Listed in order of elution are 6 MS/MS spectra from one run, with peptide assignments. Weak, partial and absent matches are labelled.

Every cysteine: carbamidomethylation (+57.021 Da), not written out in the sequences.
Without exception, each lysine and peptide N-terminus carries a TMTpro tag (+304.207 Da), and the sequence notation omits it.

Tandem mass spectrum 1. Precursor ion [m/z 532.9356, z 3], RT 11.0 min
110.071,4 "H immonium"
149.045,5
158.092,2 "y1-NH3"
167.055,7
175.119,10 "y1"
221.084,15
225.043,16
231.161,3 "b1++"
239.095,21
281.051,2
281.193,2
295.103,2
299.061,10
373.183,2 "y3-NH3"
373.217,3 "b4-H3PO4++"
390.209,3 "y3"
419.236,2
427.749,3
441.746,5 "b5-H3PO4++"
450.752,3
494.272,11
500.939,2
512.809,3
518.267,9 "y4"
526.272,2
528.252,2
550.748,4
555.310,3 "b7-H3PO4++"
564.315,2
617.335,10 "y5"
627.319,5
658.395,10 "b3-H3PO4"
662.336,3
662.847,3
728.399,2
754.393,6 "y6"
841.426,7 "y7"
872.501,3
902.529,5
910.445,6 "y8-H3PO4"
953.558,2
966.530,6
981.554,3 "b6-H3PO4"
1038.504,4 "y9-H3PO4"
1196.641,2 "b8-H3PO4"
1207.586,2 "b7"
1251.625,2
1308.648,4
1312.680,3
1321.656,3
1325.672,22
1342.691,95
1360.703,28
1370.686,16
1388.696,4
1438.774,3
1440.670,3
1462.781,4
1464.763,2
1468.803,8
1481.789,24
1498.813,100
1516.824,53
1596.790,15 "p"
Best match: RQS[+79.9663]SHVQSQR (prob. 95%)
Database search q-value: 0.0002

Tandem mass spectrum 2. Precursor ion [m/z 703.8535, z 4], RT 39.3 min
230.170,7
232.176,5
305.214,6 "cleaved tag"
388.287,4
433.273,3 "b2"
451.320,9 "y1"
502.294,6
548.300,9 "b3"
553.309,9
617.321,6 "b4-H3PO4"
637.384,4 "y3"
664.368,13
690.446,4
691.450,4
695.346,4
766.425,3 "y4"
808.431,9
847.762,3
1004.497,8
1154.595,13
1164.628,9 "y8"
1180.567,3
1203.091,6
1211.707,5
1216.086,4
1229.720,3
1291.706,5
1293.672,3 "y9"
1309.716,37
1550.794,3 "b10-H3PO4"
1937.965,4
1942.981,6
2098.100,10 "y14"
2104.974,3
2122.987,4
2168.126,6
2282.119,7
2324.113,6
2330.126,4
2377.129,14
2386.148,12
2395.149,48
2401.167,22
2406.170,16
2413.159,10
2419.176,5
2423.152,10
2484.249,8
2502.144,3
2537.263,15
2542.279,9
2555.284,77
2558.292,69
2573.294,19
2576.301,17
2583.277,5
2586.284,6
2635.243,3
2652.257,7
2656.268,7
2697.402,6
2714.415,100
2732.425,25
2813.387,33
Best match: GADS[+79.9663]GGEKEEGANREGEK (prob. 90%)
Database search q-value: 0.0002

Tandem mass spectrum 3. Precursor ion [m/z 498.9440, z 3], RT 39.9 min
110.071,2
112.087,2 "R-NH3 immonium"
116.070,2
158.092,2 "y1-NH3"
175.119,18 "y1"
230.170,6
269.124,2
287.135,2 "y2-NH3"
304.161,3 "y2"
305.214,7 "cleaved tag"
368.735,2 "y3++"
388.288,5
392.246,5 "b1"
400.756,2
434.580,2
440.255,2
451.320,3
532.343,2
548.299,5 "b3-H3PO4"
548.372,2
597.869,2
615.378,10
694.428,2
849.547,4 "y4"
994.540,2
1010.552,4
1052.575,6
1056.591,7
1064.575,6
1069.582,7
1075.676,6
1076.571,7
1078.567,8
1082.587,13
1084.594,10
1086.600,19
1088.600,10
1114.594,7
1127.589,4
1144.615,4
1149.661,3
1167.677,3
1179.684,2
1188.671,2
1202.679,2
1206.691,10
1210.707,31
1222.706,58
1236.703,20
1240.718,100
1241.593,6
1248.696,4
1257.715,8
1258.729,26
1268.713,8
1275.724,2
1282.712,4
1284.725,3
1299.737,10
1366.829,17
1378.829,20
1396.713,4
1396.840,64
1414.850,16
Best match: SSS[+79.9663]LKER (prob. 50%); SS[+79.9663]SLKER (prob. 50%)
The fragments leave the site open.

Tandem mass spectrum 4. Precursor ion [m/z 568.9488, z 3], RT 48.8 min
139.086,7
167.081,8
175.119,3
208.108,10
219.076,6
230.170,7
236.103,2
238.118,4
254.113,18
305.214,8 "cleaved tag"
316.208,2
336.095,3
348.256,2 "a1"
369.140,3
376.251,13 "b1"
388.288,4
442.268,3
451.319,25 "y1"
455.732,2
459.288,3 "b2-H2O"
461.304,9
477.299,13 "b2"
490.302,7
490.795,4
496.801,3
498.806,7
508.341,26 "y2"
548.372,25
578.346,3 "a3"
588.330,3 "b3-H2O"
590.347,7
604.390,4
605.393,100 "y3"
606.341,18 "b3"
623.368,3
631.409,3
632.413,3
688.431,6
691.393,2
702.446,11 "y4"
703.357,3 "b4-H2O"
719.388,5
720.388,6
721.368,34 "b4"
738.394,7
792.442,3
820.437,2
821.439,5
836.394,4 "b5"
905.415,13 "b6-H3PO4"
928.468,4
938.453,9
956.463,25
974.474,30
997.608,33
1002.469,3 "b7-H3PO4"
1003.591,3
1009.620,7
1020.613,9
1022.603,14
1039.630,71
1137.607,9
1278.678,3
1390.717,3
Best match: ATEDDS[+79.9663]PPGK (prob. 99%)
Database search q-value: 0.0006

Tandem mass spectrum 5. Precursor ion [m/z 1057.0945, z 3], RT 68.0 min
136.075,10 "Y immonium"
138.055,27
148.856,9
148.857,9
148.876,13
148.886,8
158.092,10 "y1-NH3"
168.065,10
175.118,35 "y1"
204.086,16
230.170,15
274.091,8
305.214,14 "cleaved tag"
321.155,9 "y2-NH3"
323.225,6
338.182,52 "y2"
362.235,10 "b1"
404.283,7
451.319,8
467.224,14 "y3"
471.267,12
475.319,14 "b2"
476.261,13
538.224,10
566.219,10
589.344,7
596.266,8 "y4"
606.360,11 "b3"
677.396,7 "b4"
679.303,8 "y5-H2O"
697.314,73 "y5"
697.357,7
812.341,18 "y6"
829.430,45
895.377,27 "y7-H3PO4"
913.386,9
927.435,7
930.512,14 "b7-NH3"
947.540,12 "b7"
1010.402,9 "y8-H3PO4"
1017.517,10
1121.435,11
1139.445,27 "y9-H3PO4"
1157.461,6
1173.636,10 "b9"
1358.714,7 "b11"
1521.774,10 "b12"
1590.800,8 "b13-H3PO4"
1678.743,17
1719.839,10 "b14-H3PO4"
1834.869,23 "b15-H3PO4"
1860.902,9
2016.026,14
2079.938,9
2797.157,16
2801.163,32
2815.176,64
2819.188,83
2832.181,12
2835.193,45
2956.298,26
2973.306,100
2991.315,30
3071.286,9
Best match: GLMAGGRPEGQYS[+79.9663]EDEDT[+79.9663]DTEEYR (prob. 99%)

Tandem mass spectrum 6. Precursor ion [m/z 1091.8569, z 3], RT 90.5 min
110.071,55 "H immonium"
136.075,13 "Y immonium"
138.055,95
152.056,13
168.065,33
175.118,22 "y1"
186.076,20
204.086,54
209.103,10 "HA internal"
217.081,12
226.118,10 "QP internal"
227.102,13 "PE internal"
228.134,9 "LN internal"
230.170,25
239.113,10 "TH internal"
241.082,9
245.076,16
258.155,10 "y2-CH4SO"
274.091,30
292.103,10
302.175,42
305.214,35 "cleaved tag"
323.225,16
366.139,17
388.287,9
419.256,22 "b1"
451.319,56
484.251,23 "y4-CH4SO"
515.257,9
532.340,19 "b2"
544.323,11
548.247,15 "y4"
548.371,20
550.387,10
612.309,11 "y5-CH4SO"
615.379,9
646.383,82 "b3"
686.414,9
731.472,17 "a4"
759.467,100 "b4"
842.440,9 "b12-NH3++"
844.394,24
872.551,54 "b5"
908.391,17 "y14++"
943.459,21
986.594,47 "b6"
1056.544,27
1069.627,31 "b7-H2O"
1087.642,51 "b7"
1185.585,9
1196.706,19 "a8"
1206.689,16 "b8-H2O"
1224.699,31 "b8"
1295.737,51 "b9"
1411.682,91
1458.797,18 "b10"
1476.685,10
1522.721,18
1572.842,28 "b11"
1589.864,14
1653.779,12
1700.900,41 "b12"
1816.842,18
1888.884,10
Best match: NLNIINTHAYNQPEELVYS[+79.9663]QPEM[+15.9949]R (prob. 95%)

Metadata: The analysed material came from Mus musculus. Sample details: material: chondrocytes; extract: phosphopeptide enriched (Fe-NTA); fraction: 11. Proteins were proteolysed with trypsin. Measured on Orbitrap Fusion Lumos.